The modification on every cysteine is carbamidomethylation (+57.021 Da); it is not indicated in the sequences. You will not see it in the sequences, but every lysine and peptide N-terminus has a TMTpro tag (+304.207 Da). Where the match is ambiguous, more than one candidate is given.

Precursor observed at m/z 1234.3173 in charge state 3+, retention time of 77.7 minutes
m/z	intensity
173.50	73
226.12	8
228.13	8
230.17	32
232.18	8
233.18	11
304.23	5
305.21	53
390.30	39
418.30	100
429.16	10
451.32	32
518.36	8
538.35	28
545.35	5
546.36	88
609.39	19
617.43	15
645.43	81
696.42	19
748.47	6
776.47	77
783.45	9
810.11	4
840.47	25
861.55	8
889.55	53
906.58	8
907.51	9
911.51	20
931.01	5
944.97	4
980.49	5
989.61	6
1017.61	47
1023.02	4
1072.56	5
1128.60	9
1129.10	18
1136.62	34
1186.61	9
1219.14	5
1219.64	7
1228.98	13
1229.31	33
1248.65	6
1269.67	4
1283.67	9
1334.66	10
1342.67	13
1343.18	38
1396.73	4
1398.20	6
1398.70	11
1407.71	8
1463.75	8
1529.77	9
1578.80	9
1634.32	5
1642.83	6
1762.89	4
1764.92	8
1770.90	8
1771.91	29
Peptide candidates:
#1 LQVMIQPSEDIVRPENGPEQPQAGSSASK (confidence 0.99)
Mods: only the fixed ones
Chemical formula: C146[13C]14H264N40[15N]4O53S
Precursor mass error: -2.3 ppm
Backbone bonds with an ion: 17 of 28
Annotation: y1 = 451.32, y2 = 538.35, y3 = 609.39, y4 = 696.42, y5 = 783.45, y6 = 840.47, y7 = 911.51, y9 = 1136.62, y19^2+ = 1128.60, y23^2+ = 1342.67, b1 = 418.30, b2 = 546.36, b3 = 645.43, b4 = 776.47, b5 = 889.55, b6 = 1017.61, b13^2+ = 907.51, b19^2+ = 1219.14, y24-17^2+ = 1398.20, a1 = 390.30, a2 = 518.36, a3 = 617.43, a4 = 748.47, a5 = 861.55, a6 = 989.61, internal-QP = 226.12, internal-QV = 228.13, internal-PSED = 429.16, tag ion = 305.21, y19^2+ iso1 = 1129.10, b19^2+ iso1 = 1219.64, y23^2+ iso1 = 1343.18, y24-17^2+ iso1 = 1398.70

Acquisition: Source organism: Rattus norvegicus. Recorded for this sample: material: whole brain. Peptides were produced with trypsin as the protease. The instrument in this experiment was Orbitrap Fusion; ions were fragmented by HCD.